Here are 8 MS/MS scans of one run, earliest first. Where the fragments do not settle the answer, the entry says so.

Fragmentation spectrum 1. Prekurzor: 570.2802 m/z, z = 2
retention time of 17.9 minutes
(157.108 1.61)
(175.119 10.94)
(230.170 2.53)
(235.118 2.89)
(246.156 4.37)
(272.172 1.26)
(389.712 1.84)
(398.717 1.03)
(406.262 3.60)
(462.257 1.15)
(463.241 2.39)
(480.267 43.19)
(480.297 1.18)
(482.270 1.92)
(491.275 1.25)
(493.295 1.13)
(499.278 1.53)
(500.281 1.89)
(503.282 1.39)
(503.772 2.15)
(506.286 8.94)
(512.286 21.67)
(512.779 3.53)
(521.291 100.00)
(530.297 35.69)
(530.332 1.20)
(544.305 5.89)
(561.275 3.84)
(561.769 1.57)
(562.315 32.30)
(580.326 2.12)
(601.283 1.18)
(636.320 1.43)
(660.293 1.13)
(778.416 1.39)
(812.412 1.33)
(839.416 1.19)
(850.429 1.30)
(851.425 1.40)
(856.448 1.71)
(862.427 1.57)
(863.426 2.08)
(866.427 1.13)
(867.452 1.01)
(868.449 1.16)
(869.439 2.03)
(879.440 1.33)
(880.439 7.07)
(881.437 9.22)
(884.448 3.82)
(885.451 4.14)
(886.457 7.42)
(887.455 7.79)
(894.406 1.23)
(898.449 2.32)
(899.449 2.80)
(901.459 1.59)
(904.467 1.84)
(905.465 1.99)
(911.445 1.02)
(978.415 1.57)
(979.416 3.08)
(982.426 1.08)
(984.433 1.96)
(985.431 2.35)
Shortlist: {"(+304.21)-TSS(+79.97)PHAR": "very strong"}
Identified fragments: 521.291: parent-H3PO4^2, 480.267: y4, 562.315: b3-H3PO4, 175.119: y1, 246.156: y2, 561.275: parent-H2O^2, 406.262: b1, 235.118: internal-PH, 463.241: y4-NH3, 157.108: y1-H2O, 561.769: parent-NH3^2, 636.320: y6-H3PO4, 894.406: b5, 462.257: y4-H2O, 493.295: b2, 660.293: b3, 398.717: b5-H3PO4^2

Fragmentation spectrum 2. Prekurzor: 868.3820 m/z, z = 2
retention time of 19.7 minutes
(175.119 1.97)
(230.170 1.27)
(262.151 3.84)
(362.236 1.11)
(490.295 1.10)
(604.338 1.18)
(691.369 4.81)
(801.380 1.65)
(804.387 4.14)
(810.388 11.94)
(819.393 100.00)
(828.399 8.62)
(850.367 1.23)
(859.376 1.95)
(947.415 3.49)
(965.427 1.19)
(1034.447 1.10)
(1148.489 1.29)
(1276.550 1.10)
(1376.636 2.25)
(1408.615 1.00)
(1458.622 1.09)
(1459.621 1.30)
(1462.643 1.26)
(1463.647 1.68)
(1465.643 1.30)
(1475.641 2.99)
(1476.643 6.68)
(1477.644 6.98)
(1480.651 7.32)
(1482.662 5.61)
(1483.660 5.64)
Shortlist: {"(+304.21)-GGAGGSPGS(+79.97)SSGSGSSR": "very weak", "(+304.21)-GGAGGSPGSSSGSGS(+79.97)SR": "very weak", "(+304.21)-GGAGGSPGSS(+79.97)SGSGSSR": "very weak", "(+304.21)-GGAGGSPGSSS(+79.97)GSGSSR": "very weak"}
Identified fragments under the best match: 819.393: parent-H3PO4^2, 691.369: b6, 262.151: y2, 947.415: y11-H3PO4, 1376.636: b15-H3PO4, 175.119: y1, 859.376: parent-H2O^2, 1148.489: y14-H3PO4, 850.367: y10-H3PO4, 604.338: b5, 362.236: b1, 1034.447: y12-H3PO4, 1276.550: y16-H3PO4, 490.295: b3

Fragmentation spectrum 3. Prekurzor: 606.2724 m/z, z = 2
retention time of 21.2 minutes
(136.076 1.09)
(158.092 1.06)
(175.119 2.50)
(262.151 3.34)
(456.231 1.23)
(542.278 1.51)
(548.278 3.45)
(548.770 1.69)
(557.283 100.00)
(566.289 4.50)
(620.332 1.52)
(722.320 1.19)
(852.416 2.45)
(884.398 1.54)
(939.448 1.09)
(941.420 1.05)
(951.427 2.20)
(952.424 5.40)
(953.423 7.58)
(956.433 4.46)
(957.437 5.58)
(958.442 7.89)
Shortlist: {"(+304.21)-SGGGGYS(+79.97)SR": "strong"}
Identified fragments: 557.283: parent-H3PO4^2, 262.151: y2, 175.119: y1, 852.416: b7-H3PO4, 620.332: b5, 722.320: y8-H3PO4, 136.076: Imm-Y, 939.448: b8-H3PO4, 158.092: y1-NH3

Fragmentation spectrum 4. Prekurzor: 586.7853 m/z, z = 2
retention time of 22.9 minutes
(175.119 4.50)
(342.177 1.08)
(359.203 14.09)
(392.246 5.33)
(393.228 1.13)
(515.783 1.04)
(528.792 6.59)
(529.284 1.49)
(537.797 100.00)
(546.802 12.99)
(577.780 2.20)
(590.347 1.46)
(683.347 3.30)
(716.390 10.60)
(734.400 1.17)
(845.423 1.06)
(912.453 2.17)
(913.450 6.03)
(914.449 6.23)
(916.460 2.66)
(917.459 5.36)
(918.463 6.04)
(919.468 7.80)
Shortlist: {"(+304.21)-SPTGS(+79.97)PSR": "strong", "(+304.21)-SPTGSPS(+79.97)R": "very weak"}
Identified fragments under the best match: 537.797: parent-H3PO4^2, 359.203: y3, 716.390: b5-H3PO4, 392.246: b1, 175.119: y1, 683.347: y7-H3PO4, 577.780: parent-H2O^2, 590.347: b3, 342.177: y3-NH3

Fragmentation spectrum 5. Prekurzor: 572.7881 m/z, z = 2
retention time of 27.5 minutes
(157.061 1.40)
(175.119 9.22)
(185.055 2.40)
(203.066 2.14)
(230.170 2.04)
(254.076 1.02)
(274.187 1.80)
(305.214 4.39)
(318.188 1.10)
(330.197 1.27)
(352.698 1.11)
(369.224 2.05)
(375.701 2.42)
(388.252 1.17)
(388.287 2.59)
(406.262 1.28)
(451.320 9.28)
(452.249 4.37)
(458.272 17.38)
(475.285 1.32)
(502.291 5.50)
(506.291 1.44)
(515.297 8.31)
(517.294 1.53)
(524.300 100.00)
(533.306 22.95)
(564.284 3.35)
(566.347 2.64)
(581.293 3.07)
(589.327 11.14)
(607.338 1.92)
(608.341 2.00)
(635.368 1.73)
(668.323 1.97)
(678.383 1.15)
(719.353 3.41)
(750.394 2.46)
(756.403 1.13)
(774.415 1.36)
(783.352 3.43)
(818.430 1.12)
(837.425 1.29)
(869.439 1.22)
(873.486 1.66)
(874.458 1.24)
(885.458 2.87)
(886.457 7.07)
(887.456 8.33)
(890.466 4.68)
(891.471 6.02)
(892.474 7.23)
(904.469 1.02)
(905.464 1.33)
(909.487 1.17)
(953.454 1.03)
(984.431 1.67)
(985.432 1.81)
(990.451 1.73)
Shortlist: {"(+304.21)-TGGS(+79.97)PSVR": "moderate", "(+304.21)-T(+79.97)GGSPSVR": "very weak", "(+304.21)-TGGSPS(+79.97)VR": "very weak"}
Identified fragments under the best match: 458.272: y4, 589.327: b4-H3PO4, 175.119: y1, 502.291: b3-H2O, 305.214: tag ion, 564.284: parent-NH3^2, 274.187: y2, 406.262: b1

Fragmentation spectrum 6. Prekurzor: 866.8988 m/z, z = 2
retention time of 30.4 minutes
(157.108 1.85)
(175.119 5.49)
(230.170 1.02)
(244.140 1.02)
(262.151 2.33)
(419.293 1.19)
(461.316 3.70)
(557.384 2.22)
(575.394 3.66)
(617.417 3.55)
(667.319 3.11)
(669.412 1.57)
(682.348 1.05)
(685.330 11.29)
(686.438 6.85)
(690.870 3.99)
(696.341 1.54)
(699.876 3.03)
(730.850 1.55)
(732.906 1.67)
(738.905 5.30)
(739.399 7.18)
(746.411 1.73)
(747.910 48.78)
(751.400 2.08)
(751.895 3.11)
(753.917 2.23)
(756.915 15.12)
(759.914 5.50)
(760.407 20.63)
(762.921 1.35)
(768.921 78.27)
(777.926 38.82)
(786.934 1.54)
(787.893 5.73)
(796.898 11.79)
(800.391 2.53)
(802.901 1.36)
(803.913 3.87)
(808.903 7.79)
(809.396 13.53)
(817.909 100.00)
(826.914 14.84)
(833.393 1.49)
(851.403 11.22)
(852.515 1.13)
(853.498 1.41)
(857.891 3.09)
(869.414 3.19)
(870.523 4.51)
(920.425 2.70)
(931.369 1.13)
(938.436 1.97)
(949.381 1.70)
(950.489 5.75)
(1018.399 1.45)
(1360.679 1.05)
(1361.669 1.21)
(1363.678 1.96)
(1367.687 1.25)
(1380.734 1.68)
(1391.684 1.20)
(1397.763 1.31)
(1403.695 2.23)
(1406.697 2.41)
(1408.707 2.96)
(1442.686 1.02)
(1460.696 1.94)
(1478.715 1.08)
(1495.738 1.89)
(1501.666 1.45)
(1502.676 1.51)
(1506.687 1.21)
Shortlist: {"(+304.21)-RRS(+79.97)PSPYYS(+79.97)R": "weak", "(+304.21)-RRS(+79.97)PS(+79.97)PYYSR": "weak"}
Identified fragments under the best match: 817.909: parent-H3PO4^2, 851.403: y7-H3PO4, 686.438: b3-H3PO4, 950.489: b5-H2O, 175.119: y1, 870.523: b5-H3PO4, 461.316: b1, 617.417: b2, 667.319: y5-H3PO4, 857.891: parent-H2O^2, 1363.678: a8, 1460.696: b9-H3PO4, 157.108: y1-H2O, 949.381: y7, 730.850: b9-H3PO4^2, 696.341: b8^2, 1018.399: y8-H3PO4, 1391.684: b8, 931.369: y7-H2O, 244.140: y2-H3PO4

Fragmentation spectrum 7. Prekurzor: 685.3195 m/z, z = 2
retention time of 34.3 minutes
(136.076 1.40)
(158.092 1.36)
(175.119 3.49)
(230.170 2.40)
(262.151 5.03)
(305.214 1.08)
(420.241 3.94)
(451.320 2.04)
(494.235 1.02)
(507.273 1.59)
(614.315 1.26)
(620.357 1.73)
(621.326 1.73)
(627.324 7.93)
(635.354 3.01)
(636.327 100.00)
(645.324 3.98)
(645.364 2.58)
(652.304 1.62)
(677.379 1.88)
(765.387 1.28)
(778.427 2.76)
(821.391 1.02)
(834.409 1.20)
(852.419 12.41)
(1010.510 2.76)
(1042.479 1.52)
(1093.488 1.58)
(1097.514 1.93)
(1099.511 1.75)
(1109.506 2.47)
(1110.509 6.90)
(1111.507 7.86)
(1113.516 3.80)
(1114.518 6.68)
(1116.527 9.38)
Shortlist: {"(+304.21)-DSLGTYS(+79.97)SR": "very strong"}
Identified fragments: 636.327: parent-H3PO4^2, 852.419: y8-H3PO4, 262.151: y2, 420.241: b1, 175.119: y1, 778.427: b5, 1010.510: b7-H3PO4, 677.379: b4, 620.357: b3, 652.304: y6-H3PO4, 507.273: b2, 136.076: Imm-Y, 158.092: y1-NH3, 765.387: y7-H3PO4, 305.214: tag ion, 494.235: y4-H3PO4

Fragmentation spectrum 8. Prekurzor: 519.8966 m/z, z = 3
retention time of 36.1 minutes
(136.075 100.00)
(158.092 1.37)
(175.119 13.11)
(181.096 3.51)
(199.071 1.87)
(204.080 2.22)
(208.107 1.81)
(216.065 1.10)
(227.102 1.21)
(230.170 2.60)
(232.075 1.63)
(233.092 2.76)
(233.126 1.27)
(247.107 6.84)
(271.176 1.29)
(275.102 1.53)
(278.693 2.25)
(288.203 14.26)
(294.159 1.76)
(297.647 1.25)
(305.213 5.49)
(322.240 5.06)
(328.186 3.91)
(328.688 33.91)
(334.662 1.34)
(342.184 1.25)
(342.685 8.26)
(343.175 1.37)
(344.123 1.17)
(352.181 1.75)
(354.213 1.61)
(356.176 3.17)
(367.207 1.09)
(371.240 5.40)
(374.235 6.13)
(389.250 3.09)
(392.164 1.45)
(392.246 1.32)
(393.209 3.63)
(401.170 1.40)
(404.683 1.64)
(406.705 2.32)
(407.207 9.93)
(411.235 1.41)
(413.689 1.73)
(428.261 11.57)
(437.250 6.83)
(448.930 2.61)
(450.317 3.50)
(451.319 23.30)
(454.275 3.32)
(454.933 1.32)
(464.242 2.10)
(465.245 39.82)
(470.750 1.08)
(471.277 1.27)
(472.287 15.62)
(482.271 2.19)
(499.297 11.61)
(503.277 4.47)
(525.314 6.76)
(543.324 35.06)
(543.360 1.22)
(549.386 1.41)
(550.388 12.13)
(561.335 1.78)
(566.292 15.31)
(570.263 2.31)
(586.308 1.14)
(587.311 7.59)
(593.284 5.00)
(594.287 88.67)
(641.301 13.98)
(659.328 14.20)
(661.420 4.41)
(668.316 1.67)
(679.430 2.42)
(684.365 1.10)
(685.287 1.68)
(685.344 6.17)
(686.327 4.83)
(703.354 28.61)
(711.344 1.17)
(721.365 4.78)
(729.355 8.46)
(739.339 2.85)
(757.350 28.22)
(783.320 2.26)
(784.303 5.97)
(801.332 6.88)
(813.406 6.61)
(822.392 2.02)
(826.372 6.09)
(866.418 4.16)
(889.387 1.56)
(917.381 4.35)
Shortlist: {"(+304.21)-C(+57.02)EYC(+57.02)AT(+79.97)TLR": "weak", "(+304.21)-C(+57.02)EYC(+57.02)ATT(+79.97)LR": "weak"}
Identified fragments under the best match: 136.075: Imm-Y, 594.287: b2, 465.245: b1, 543.324: y5-H3PO4, 703.354: y6-H3PO4, 757.350: b3, 472.287: y4-H3PO4, 566.292: a2, 288.203: y2, 641.301: y5, 175.119: y1, 729.355: a3, 801.332: y6, 437.250: a1, 784.303: y6-NH3, 305.213: tag ion, 371.240: y3-H2O, 917.381: b4, 866.418: y7-H3PO4, 389.250: y3, 739.339: b3-H2O, 570.263: y4, 783.320: y6-H2O, 204.080: internal-C(+57.02)A-CO, 352.181: y6-H3PO4^2, 232.075: internal-C(+57.02)A, 889.387: a4, 392.164: y6-H2O^2, 401.170: y6^2, 158.092: y1-NH3, 271.176: y2-NH3

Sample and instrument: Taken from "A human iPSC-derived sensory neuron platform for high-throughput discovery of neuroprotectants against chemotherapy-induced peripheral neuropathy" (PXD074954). Taxon: Homo sapiens. The proteins were cleaved with trypsin. Spectra from Orbitrap Ascend, fragmentation method HCD.